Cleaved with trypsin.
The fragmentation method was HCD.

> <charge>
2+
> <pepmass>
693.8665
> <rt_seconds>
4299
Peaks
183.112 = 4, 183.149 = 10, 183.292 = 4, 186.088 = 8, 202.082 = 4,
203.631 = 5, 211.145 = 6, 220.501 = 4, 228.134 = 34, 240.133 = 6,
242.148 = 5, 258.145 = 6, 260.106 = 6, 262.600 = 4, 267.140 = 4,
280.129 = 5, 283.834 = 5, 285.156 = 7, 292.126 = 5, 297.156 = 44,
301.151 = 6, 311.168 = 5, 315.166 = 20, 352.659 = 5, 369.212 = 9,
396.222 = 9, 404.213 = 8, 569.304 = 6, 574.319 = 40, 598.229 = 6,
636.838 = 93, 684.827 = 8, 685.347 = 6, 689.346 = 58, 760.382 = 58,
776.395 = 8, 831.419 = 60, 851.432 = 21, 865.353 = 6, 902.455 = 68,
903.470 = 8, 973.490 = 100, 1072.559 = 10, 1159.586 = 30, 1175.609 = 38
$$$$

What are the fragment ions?
  404.213 y4
  574.319 y6
  689.346 y7
  760.382 y8
  831.419 y9
  902.455 y10
  973.490 y11
  1072.559 y12
  1159.586 y13
  228.134 b2
  315.166 b3
  258.145 y2-H2O
  297.156 b3-H2O
  396.222 b4-H2O
  685.347 parent-NH3^2
  202.082 int(NS)
  242.148 int(VAA)
  285.156 int(AAAA)
  301.151 int(NSV)

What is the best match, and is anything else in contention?
1) LNSVAAAAN(+0.98)GLGAEK, 99%

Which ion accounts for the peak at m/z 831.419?
m/z 831.419 represents y9, namely the last 9 residues (AANGLGAEK), charge 1+.